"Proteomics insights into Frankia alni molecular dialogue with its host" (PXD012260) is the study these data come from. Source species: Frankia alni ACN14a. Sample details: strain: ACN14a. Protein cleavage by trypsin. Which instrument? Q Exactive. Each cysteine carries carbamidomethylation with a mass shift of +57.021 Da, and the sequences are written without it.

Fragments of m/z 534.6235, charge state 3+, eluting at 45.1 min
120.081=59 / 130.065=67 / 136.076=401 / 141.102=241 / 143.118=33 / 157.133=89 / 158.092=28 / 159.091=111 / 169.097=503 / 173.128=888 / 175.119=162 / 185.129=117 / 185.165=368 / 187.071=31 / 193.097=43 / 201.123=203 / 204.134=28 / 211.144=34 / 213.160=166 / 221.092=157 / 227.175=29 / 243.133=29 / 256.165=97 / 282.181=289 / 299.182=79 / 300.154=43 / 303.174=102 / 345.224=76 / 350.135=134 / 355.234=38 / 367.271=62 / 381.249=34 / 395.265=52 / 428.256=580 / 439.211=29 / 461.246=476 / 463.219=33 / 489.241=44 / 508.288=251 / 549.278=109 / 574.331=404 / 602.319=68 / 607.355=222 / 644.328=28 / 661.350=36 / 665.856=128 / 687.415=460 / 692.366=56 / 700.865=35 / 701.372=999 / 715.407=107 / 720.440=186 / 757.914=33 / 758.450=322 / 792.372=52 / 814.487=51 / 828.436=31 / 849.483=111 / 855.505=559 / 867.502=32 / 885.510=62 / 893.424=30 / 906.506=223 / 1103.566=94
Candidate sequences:
* SLAARPLTGWSTWR (0.99)
Error: +0.8 ppm
Share of listed intensity explained: 29%
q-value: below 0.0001
Source protein: Acetyltransferase (FRAAL5990, Q0RD58)
Protein positions: 184-197
Observed mass: 1600.849 Da
Assigned peaks:
| m/z | ion |
|---|---|
| 158.092 | y1-NH3+ |
| 159.091 | imm(W) |
| 173.128 | a2+ |
| 175.119 | y1+ |
| 201.123 | b2+ |
| 256.165 | internal LAA |
| 299.182 | internal AAR |
| 549.278 | y4+ |
| 665.856 | y11++ |
| 692.366 | y12-H2O++ |
| 701.372 | y12++ |
| 757.914 | y13++ |
| 792.372 | y6+ |
| 867.502 | b9+ |
| 893.424 | y7+ |
| 1103.566 | y9+ |
Further peaks fit a co-eluting peptide: YGELVYGLR, 2+, precursor 535.29. Ions: b2+ 221.092, y3+ 345.224, b3+ 350.135, b4+ 463.219, y4+ 508.288, y5+ 607.355, y6+ 720.440, y7+ 849.483, y8+ 906.506